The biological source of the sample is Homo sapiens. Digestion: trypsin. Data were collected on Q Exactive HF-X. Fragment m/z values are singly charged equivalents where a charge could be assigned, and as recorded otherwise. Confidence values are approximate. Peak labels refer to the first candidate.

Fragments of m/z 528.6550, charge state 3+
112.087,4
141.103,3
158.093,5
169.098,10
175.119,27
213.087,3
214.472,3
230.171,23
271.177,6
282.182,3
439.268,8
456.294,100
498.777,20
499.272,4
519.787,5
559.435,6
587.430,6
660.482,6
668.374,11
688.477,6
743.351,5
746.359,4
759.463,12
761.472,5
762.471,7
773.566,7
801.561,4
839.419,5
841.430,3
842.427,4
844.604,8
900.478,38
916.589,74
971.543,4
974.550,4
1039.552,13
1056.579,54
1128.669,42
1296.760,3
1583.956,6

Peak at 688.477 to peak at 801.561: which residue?
The interval measures 113.084 and matches leucine or isoleucine (L/I), residue mass 113.084.

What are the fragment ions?
175.119 [y1], 456.294 [y4], 668.374 [y6], 499.272 [y9^2+], 587.430 [b1], 688.477 [b2], 801.561 [b3], 916.589 [b4], 1128.669 [b6], 1296.760 [b8], 158.093 [y1-17], 271.177 [y2-17], 439.268 [y4-17], 559.435 [a1], 660.482 [a2], 773.566 [a3], 1583.956 [prec], 141.103 [PA-28 internal], 169.098 [PA internal], 213.087 [DP internal], 282.182 [PAI internal], 112.087 [immonium R-17], 230.171 [intact tag]

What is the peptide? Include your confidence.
{"[TMT6plex]-K[TMT6plex]TLDPDPAIR": "99%"}

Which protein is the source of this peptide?
Exportin-2 (CSE1L, P55060), residues 17 to 26.

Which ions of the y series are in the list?
y1, y4, y6 and y9.